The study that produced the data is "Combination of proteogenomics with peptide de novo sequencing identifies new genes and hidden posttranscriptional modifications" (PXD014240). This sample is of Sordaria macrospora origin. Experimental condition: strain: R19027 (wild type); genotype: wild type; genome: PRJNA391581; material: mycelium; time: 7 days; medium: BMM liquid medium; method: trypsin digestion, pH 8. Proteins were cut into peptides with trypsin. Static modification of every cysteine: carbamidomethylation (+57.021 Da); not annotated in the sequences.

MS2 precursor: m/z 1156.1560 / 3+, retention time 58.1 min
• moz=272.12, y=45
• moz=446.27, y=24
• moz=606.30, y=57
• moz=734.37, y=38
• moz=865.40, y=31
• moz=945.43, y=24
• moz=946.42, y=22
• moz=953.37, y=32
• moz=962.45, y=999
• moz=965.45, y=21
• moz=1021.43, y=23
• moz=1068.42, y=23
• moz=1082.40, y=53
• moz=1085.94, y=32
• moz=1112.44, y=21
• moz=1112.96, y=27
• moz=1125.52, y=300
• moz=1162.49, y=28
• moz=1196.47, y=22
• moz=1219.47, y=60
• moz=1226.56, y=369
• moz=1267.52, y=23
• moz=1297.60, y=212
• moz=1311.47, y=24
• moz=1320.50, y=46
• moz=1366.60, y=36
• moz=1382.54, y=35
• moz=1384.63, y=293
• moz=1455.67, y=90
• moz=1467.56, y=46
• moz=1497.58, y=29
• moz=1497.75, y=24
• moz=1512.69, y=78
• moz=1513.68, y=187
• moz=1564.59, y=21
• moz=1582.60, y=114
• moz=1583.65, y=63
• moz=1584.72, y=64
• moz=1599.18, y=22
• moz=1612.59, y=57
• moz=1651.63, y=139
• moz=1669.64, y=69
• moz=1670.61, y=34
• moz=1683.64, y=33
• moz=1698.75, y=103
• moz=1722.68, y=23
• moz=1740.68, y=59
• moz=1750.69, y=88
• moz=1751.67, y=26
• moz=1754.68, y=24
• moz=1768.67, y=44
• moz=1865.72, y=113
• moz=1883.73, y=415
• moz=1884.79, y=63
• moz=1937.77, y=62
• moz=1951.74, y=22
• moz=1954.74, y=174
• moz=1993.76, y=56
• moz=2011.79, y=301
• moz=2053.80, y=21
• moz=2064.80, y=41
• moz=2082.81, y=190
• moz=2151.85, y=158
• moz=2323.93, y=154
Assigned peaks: y4 at 446.27, y5 +C at 606.30, y6 +Q at 734.37, y7 +M at 865.40, y8 +P at 962.45, y9 +Y at 1125.52, y10 +T at 1226.56, y11 +A at 1297.60, y12 +S at 1384.63, y13 +A at 1455.67, y14 +G at 1512.69, y16 +DA at 1698.75, b9 at 953.37, b10 +E at 1082.40, b11 +H at 1219.47, b12 +T at 1320.50, b13 +F at 1467.56, b14 +D at 1582.60, b15 +S at 1669.64, b17 +VD at 1883.73, b18 +A at 1954.74, b19 +G at 2011.79, b20 +A at 2082.81, y8-NH3 at 945.43, b14-H2O at 1564.59, b15-H2O at 1651.63, b16-H2O at 1750.69, b16-NH3 at 1751.67, b17-H2O at 1865.72, b18-NH3 at 1937.77, b19-H2O at 1993.76, b20-H2O at 2064.80, b21-H2O at 2151.85, b22-NH3++ at 1112.44, b23-H2O at 2323.93, b23-H2O++ at 1162.49
Possible sequences:
- (+43.01)-SAANDDAQHEHTFDSVDAGASATYPMQCSALR (strong)
Mods: carbamylation on the N-terminus
Calculated mass: 3465.4586 Da
Precursor mass error: -3.6 ppm
Bonds covered: 20 of 31
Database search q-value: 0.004
Source protein: Eukaryotic translation initiation factor 5A (SMACR_01714, A0A8S9A1U8)
Location: 2-33
Species: Sordaria macrospora